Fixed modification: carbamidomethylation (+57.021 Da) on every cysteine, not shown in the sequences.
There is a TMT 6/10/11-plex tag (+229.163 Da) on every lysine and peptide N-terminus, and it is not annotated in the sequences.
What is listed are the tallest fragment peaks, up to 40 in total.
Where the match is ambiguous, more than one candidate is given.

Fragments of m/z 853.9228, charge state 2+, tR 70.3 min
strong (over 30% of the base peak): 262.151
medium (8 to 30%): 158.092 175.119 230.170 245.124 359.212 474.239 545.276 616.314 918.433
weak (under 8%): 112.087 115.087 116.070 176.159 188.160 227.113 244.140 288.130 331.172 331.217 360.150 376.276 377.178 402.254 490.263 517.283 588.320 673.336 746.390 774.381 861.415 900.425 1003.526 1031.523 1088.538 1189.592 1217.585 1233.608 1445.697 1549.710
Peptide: EDAAGTSGLGELN(+0.98)SR
Confidence: 0.99
Next best: none
Mods: deamidation on N13
Chemical formula: C66[13C]4H116N19[15N]O29
Monoisotopic mass: 1705.8322 Da
Error: -0.7 ppm
Matched intensity: 91%
Bond coverage: 14 of 14
Organism: Homo sapiens
Residues the ladder does not order: none
Fragment ions: 262.151 [y2+] | 474.239 [b2+] | 230.170 [intact tag] | 175.119 [y1+] | 545.276 [b3+] | 158.092 [y1-NH3+] | 616.314 [b4+] | 359.212 [b1+] | 245.124 [y2-NH3+] | 918.433 [b8+] | 673.336 [b5+] | 377.178 [y3+] | 331.217 [a1+] | 774.381 [b6+] | 861.415 [b7+] | 490.263 [y4+] | 360.150 [y3-NH3+] | 1233.608 [y13+] | 1217.585 [b11+] | 1031.523 [b9+] | 517.283 [a3+] | 746.390 [a6+] | 112.087 [imm(R-NH3)] | 244.140 [y2-H2O+] | 588.320 [a4+] | 1445.697 [b13+] | 1189.592 [a11+] | 1088.538 [b10+] | 1003.526 [a9+] | 900.425 [b8-H2O+]

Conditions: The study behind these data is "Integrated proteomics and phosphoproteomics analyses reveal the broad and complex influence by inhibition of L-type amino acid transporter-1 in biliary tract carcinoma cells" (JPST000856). Sample from Homo sapiens. Conditions of this sample: strain: KKU-213; material: biliary tract cancer cells; extract: whole proteome. Protease: trypsin. Spectra from Q Exactive.